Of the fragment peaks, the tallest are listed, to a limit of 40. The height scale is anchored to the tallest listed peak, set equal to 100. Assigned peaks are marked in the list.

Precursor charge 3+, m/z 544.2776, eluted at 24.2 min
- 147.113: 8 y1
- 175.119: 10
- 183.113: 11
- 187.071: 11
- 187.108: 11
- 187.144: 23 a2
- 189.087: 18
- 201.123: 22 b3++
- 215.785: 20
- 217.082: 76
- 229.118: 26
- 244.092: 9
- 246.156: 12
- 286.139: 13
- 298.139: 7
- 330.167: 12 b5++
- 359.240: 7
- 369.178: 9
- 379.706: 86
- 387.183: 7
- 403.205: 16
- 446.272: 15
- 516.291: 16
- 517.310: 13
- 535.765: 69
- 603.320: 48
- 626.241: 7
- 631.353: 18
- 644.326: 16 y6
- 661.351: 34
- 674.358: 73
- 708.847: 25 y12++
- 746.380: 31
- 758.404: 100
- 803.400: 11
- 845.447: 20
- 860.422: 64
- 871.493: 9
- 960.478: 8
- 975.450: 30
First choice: TLK[Carboxymethyl]EEAEKPEEAAK
Estimated confidence: 20%
Other contenders: TLKEEAEK[Carboxymethyl]PEEAAK - 15%
Neutral mass: 1629.811 Da

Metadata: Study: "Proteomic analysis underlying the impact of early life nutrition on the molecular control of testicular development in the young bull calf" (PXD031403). Source species: Bos taurus. Experimental condition: material: testes parenchyma. The sample was digested using trypsin. Measured on Q Exactive (HCD).